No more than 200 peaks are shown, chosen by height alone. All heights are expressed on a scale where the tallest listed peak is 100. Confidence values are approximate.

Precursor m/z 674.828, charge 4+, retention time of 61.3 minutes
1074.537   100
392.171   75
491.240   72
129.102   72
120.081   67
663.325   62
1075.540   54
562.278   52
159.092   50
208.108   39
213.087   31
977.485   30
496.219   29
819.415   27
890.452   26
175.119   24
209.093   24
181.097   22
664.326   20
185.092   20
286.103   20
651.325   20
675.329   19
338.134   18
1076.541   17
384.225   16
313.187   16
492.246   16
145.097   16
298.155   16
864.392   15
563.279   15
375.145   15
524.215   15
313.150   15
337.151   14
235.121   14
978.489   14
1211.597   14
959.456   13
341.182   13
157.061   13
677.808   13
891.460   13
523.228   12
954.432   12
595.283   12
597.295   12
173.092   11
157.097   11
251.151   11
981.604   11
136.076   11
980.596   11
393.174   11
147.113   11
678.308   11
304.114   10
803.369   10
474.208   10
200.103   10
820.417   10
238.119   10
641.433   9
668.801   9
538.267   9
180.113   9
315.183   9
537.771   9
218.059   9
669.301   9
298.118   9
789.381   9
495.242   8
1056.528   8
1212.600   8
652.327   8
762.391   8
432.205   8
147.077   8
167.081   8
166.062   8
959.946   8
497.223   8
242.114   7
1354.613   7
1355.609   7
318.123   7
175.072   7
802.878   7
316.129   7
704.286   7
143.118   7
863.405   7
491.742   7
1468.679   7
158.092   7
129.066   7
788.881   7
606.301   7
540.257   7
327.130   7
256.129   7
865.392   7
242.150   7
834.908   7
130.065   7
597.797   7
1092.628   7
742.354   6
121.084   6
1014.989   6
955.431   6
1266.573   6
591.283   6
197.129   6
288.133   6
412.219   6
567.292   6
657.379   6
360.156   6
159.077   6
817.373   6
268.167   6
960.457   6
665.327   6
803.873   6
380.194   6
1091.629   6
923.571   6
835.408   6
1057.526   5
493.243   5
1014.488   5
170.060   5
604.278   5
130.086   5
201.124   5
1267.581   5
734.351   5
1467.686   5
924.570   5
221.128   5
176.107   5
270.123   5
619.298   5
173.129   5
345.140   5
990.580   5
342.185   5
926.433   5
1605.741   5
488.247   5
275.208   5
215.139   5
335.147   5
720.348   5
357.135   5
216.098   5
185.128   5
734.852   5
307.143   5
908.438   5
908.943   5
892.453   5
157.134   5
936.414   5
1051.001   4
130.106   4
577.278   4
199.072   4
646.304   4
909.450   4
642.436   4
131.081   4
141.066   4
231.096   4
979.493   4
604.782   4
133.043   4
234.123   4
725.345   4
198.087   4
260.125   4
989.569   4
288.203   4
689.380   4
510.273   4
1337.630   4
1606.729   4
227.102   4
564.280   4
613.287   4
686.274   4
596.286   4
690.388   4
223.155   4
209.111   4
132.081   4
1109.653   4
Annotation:
  175.12 y1
  335.15 y2
  392.17 y3
  491.24 y4
  562.28 y5
  663.33 y6
  762.39 y7
  819.42 y8
  890.45 y9
  977.49 y10
  1074.54 y11
  537.77 y11^2
  1211.60 y12
  606.30 y12^2
  834.91 y17^2
  908.44 y18^2
  1014.49 y20^2
  158.09 y1-NH3
  318.12 y2-NH3
  375.15 y3-NH3
  646.30 y6-NH3
  1056.53 y11-H2O
  597.30 y12-H2O^2
  208.11 b2-H2O
  209.09 b2-NH3
  337.15 b3-H2O
  338.13 b3-NH3
  523.23 b4-H2O
  524.22 b4-NH3
  651.33 b5-H2O
  863.41 b7-H2O
  864.39 b7-NH3
  432.21 b7-H2O^2
  613.29 b11-H2O^2
  1354.61 b12-H2O
  677.81 b12-H2O^2
  1467.69 b13-H2O
  1468.68 b13-NH3
  734.35 b13-H2O^2
  1605.74 b14-NH3
  802.88 b14-H2O^2
  803.37 b14-NH3^2
  129.07 int. AG
  129.10 int. GV-CO
  131.08 int. GT-CO
  141.07 int. GT-H2O
  145.10 int. TA-CO
  157.10 int. GV
  159.08 int. GT
  167.08 int. PS-H2O
  173.09 int. TA
  173.13 int. VT-CO
  185.09 int. PS
  198.09 int. GGT-H2O
  201.12 int. VT
  213.09 int. PD
  216.10 int. GGT
  218.06 int. GC(cam)
  223.16 int. IH-CO
  227.10 int. PE
  231.10 int. TE
  235.12 int. HP
  238.12 int. PSA-H2O
  251.15 int. IH
  256.13 int. PSA
  288.13 int. EW-CO
  298.12 int. EW-H2O
  313.15 int. PSAG
  315.18 int. WK
  316.13 int. EW
  341.18 int. KPD
  345.14 int. GGTE
  360.16 int. PDF
  380.19 int. EIH
  412.22 int. PSAGV
  488.25 int. KPDF
  120.08 immonium F
  133.04 immonium C(cam)
  159.09 immonium W
  121.08 immonium F iso1
  130.11 int. GV-CO iso1
  209.11 b2-H2O iso1
  342.19 int. KPD iso1
  393.17 y3 iso1
  492.25 y4 iso1
  563.28 y5 iso1
  564.28 y5 iso2
  597.80 y12-H2O^2 iso1
  652.33 b5-H2O iso1
  664.33 y6 iso1
  665.33 y6 iso2
  678.31 b12-H2O^2 iso1
  734.85 b13-H2O^2 iso1
  803.87 b14-NH3^2 iso1
  820.42 y8 iso1
  835.41 y17^2 iso1
  865.39 b7-NH3 iso1
  891.46 y9 iso1
  908.94 y18^2 iso1
  909.45 y18^2 iso2
  978.49 y10 iso1
  979.49 y10 iso2
  1014.99 y20^2 iso1
  1057.53 y11-H2O iso1
  1075.54 y11 iso1
  1076.54 y11 iso2
  1212.60 y12 iso1
  1355.61 b12-H2O iso1
Potential peptides:
1. QPEWKPDFGGTEIHPSAGVTAVGC(cam)R | 99%
Modifications: carbamidomethylation on C24; Elemental formula: C118H178N34O37S; Calculated mass: 2695.2813 Da; Explained intensity: 70%; Cleavages seen: 15 of 24; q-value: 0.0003; Precursor neutral mass: 2695.283 Da; Order taken from the database: Q1-K5, P6-D7, G9-I13

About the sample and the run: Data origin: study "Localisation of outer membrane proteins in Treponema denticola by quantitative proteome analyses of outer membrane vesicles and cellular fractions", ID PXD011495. Species sampled: Treponema denticola ATCC 35405. Sample details: strain: ATCC 35405. Digestion: trypsin. Acquisition: HCD on Q Exactive.